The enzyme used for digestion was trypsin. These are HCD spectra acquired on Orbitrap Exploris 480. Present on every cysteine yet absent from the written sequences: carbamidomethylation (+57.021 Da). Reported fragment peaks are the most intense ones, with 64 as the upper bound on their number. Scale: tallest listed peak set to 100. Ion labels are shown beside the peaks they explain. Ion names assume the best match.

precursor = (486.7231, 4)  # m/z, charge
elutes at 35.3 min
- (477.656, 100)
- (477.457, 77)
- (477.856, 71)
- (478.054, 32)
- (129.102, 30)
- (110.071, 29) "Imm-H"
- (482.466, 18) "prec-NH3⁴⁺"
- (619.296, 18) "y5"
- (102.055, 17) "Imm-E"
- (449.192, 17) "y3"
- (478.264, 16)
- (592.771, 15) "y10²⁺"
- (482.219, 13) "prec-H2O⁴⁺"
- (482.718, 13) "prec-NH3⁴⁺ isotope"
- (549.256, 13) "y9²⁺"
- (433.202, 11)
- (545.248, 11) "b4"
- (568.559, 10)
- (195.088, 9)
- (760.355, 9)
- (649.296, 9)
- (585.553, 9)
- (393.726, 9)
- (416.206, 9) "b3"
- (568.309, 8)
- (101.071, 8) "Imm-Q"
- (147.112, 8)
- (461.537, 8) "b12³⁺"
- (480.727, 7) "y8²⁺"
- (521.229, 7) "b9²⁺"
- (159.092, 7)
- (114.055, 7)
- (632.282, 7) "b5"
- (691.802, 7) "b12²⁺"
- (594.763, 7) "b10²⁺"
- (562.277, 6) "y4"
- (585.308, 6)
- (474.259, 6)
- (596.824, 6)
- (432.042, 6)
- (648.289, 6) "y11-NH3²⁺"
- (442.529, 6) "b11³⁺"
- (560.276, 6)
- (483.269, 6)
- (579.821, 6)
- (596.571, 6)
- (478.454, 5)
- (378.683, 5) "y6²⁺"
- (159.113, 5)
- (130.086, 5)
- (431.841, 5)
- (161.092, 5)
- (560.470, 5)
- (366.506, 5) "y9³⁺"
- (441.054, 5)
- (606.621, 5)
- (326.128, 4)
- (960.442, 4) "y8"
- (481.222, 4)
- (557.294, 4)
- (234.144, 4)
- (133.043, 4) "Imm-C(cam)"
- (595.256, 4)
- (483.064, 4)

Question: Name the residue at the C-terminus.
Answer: Arginine (R)

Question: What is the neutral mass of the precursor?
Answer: 1942.863 Da; that is (m/z − 1.00728) times 4.

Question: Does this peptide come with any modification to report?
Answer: No, none.

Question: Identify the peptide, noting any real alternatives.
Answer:
* RVCESQSHGFHGLCNR, probability 0.99

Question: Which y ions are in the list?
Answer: y3, y4, y5, y6, y8, y9 and y10.

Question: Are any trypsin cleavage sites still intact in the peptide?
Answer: The sequence shows 1: after R1.

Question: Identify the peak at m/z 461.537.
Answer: Identity of m/z 461.537: b12³⁺ - the first 12 residues (RVCESQSHGFHG), charge 3+.